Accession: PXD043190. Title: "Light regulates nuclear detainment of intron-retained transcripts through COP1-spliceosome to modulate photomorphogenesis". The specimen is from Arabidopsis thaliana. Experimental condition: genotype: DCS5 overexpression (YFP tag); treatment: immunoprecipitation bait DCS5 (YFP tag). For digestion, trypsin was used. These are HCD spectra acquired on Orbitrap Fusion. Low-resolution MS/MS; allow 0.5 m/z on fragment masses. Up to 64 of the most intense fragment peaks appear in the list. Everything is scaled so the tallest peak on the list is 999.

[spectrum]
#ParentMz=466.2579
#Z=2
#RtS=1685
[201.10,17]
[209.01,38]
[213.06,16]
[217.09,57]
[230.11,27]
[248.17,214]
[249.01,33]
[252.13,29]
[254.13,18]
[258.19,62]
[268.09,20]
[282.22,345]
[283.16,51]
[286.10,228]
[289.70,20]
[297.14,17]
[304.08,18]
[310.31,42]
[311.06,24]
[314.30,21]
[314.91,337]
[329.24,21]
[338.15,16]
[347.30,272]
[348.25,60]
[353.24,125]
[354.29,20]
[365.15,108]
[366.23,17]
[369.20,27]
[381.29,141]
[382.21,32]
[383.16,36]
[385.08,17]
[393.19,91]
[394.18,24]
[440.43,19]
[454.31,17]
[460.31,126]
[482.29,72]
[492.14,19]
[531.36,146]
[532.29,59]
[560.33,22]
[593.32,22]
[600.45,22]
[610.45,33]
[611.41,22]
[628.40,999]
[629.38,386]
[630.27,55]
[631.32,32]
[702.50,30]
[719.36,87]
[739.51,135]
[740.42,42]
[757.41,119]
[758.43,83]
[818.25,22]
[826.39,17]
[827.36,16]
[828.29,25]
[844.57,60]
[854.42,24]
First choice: SSEPAIVTK (0.99)
Chemical formula: C40H70N10O15 | Error: -1.0 ppm | Matched intensity: 60% | Bonds covered: 7 of 8 | Precursor neutral mass: 930.501 Da
Peak annotations:
230.11: y2-H2O
248.17: y2
286.10: b3-H2O
314.91: y6²⁺
329.24: y3-H2O
347.30: y3
383.16: b4-H2O
460.31: y4
531.36: y5
532.29: y5 13C
610.45: y6-H2O
628.40: y6
629.38: y6 13C
739.51: y7-H2O
757.41: y7
844.57: y8